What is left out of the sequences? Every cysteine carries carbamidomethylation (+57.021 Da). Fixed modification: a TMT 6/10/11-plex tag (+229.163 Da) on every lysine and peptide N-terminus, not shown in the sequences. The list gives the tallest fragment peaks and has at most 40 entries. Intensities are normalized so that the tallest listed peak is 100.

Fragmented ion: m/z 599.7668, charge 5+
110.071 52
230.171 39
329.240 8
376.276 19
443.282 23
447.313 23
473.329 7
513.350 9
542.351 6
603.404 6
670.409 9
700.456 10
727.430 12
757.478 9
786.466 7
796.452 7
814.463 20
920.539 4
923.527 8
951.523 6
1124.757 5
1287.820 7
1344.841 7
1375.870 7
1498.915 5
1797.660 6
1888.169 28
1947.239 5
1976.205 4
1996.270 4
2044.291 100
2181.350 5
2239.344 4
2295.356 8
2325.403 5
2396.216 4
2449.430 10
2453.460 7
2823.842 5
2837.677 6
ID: VNVGAGSHPNKVKVYGPGVAK [secure]
Elemental formula: C125[13C]16H232N32[15N]4O34
Precursor mass error: +0.9 ppm
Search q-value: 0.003
Protein: Filamin-A (FLNA, P21333)
Protein positions: 761-781
Neutral mass: 2993.798 Da
Order not fixed by the main ion series: G4-A5, N10-K13
Fragment assignments: 110.071 imm. H | 230.171 cleaved tag | 329.240 b1 | 376.276 y1 | 443.282 b2 | 447.313 y2 | 542.351 b3 | 603.404 y4 | 670.409 b5 | 700.456 y5 | 727.430 b6 | 757.478 y6 | 786.466 a7 | 796.452 b7-H2O | 814.463 b7 | 920.539 y7 | 923.527 a8 | 951.523 b8 | 1124.757 int PNKVKV | 1947.239 y12 | 1976.205 b13 | 2044.291 y13 | 2181.350 y14 | 2295.356 b16 | 2325.403 y16 | 2449.430 b18 | 2453.460 y18

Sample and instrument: Species of origin: Homo sapiens. The sample: strain: iPSC line with NKX2-1 GFP and SFTPC tdTomato reporters; material: iPSC-derived alveolar epithelial type 2 cells; genotype: doxycycline-inducible KRAS G12D in AAVS1; extract: phosphopeptide enrichment; tmt mix: doxycycline vs vehicle. Peptides were produced with trypsin as the protease. Instrument: Q Exactive HF-X. Fragment peaks have been charge-reduced to 1+ wherever their charge could be determined.